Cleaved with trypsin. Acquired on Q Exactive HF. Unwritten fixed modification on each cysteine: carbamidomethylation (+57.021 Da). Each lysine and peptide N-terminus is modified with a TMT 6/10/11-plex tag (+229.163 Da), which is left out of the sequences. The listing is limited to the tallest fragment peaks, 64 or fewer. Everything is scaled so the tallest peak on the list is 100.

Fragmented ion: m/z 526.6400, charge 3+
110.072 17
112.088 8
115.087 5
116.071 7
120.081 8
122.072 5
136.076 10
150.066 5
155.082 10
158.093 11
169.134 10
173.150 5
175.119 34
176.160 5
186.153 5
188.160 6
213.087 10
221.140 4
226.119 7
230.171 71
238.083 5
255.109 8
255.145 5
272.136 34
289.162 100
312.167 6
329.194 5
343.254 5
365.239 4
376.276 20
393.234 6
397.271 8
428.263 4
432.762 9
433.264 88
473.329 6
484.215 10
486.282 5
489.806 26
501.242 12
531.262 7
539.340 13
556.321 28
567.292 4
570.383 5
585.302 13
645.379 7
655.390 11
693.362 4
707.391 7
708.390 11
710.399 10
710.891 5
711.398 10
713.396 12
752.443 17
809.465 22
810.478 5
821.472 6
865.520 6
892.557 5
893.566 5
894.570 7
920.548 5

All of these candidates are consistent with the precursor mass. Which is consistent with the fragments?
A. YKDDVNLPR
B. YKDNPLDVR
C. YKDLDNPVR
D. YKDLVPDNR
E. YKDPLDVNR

D: YKDLVPDNR.

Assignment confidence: 0.99
Fragment annotation:
175.119 y1
289.162 y2
501.242 y4
713.396 y6
393.234 b1
865.520 b3
433.264 b3++
489.806 b4++
539.340 b5++
645.379 b7++
158.093 y1-NH3
272.136 y2-NH3
484.215 y4-NH3
365.239 a1
213.087 int(PD)
112.088 Imm-R-NH3
136.076 Imm-Y
230.171 whole tag